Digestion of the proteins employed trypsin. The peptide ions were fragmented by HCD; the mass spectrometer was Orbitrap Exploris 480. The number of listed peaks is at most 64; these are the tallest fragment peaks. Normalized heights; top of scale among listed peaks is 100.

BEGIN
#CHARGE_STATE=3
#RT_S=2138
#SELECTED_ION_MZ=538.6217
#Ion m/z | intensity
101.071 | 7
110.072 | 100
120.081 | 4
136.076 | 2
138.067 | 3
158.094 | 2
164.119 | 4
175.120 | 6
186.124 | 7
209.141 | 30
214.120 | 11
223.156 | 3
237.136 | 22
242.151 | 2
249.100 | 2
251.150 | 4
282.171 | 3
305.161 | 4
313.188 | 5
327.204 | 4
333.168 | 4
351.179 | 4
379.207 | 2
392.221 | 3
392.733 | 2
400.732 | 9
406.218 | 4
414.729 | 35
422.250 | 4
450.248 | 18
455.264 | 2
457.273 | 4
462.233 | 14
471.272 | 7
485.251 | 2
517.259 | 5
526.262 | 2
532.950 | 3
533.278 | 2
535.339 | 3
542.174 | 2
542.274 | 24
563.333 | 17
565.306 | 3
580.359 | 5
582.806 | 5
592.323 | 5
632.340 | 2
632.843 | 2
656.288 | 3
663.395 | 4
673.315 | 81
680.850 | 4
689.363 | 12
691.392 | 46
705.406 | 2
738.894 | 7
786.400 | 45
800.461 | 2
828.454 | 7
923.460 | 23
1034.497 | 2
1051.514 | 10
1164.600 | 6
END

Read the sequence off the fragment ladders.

The precursor ion at m/z 538.6217 carries charge 3+, so its neutral mass is 1612.843 Da.

y ladder (C-terminus first), start = water + proton (19.018):
y1 175.120: +156.102 = R
y3 485.251: +310.131 = tentatively F + Y, order unknown
y4 542.274: +57.023 = G
y5 673.315: +131.041 = M
y6 786.400: +113.085 = L/I
y7 923.460: +137.060 = H
y8 1051.514: +128.054 = Q
y9 1164.600: +113.086 = L/I
Final y -> MH+: 449.25 = an open gap

With a proton (1.007) as the starting point, the b ladder from the N-terminus reads:
b2 237.136: +236.129 = tentatively H + V, order unknown
b3 351.179: +114.043 = N
b4 450.248: +99.069 = V
b5 563.333: +113.085 = L/I
b6 691.392: +128.059 = Q
b7 828.454: +137.062 = H

These singly charged ions give only part of the sequence: [gap 236.129]NVLQHLMG[gap 310.131]R. Leu and Ile weigh the same, so both are written L.

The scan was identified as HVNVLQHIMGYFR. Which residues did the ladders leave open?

- HV: calculated 236.127, observed 236.129
- YF: calculated 310.132, observed 310.131
The peptide's calculated mass is 1612.830 Da.

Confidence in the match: 0.99
Labelled peaks:
101.071	imm(Q)
110.072	imm(H)
120.081	imm(F)
136.076	imm(Y)
158.094	y1-NH3
175.120	y1
186.124	int VN-CO
209.141	a2
214.120	int VN
223.156	int HI-CO
237.136	b2
242.151	int LQ
251.150	int HI
282.171	b5(2+)
305.161	y2-NH3
313.188	int VNV
327.204	int NVL
333.168	b3-H2O
351.179	b3
379.207	int LQH
406.218	b7-NH3(2+)
414.729	b7(2+)
422.250	a4
450.248	b4
455.264	int NVLQ
462.233	y7(2+)
471.272	b8(2+)
485.251	y3
526.262	y8(2+)
535.339	a5
542.274	y4
563.333	b5
565.306	b10(2+)
582.806	y9(2+)
632.340	y10(2+)
632.843	y10(2+) isotope
656.288	y5-NH3
663.395	a6
673.315	y5
680.850	y11-NH3(2+)
689.363	y11(2+)
691.392	b6
738.894	y12(2+)
786.400	y6
800.461	a7
828.454	b7
923.460	y7
1034.497	y8-NH3
1051.514	y8
1164.600	y9